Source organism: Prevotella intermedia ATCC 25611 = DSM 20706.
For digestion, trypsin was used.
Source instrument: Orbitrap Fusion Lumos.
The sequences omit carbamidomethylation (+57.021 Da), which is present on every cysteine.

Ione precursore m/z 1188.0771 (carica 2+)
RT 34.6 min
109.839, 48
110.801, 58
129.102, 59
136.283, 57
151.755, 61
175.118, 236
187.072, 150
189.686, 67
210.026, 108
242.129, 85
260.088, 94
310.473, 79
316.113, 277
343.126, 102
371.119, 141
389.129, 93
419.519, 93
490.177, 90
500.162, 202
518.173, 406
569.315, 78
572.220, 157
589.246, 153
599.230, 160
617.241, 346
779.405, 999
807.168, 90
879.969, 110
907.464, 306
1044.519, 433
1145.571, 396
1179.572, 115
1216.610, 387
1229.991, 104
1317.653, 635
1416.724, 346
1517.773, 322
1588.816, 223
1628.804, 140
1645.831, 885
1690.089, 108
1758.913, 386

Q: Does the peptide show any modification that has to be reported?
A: No reportable modification.

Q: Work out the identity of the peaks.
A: 175.118 -> y1, 779.405 -> y7, 907.464 -> y8, 1044.519 -> y9, 1145.571 -> y10, 1216.610 -> y11, 1317.653 -> y12, 1416.724 -> y13, 1517.773 -> y14, 1588.816 -> y15, 1645.831 -> y16, 1758.913 -> y17, 879.969 -> y17 2+, 260.088 -> b3, 389.129 -> b4, 518.173 -> b5, 617.241 -> b6, 1628.804 -> y16-NH3, 371.119 -> b4-H2O, 500.162 -> b5-H2O, 599.230 -> b6-H2O, 490.177 -> a5, 589.246 -> a6, 1179.572 -> p-NH3 2+, 187.072 -> int. GE, 316.113 -> int. GEE

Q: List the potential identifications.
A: SDGEEVIGATVTATHQPSGTVYR (prob. 0.99)

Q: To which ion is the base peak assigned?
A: Peak at m/z 779.405, assigned y7: the last 7 residues (PSGTVYR), charge 1+.